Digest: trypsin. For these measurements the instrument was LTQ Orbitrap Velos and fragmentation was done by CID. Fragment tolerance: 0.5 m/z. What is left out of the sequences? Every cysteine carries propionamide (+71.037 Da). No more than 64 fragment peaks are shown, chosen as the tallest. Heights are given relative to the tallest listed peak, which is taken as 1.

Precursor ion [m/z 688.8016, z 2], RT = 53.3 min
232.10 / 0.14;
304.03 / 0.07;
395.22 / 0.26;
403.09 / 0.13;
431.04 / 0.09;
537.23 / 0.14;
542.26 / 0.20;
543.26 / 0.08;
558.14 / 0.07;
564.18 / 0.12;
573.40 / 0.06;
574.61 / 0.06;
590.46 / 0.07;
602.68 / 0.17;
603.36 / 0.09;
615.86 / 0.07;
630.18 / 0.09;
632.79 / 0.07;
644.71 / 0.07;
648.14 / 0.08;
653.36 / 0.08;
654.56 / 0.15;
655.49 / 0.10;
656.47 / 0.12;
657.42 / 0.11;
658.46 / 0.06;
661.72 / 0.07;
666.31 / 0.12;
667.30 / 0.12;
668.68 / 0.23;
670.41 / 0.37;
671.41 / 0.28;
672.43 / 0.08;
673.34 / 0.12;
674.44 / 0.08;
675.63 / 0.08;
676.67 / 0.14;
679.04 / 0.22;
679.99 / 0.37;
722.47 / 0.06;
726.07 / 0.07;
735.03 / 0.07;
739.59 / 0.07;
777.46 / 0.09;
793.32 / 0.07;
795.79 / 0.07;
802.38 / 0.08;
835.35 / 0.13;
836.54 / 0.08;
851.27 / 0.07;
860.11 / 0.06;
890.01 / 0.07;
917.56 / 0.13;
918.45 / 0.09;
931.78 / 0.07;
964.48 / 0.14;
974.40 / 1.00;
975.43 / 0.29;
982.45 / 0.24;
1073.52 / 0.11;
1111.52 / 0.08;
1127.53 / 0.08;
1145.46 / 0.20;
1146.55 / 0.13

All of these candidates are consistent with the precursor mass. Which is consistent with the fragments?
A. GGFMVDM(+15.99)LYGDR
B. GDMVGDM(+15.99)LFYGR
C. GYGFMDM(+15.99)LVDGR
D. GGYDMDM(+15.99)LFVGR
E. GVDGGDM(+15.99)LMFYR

Option B.

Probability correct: 99%
Identified fragments: 232.10 -> y_2 | 395.22 -> y_3 | 542.26 -> y_4 | 802.38 -> y_6 | 917.56 -> y_7 | 974.40 -> y_8 | 1073.52 -> y_9 | 537.23 -> y_9²⁺ | 602.68 -> y_10²⁺ | 304.03 -> b_3 | 403.09 -> b_4 | 835.35 -> b_8 | 982.45 -> b_9 | 1145.46 -> b_10 | 558.14 -> b_6-NH3 | 964.48 -> b_9-H2O | 1127.53 -> b_10-H2O | 679.99 -> p-H2O²⁺ | 543.26 -> y_4 isotope | 836.54 -> b_8 isotope | 918.45 -> y_7 isotope | 975.43 -> y_8 isotope | 1146.55 -> b_10 isotope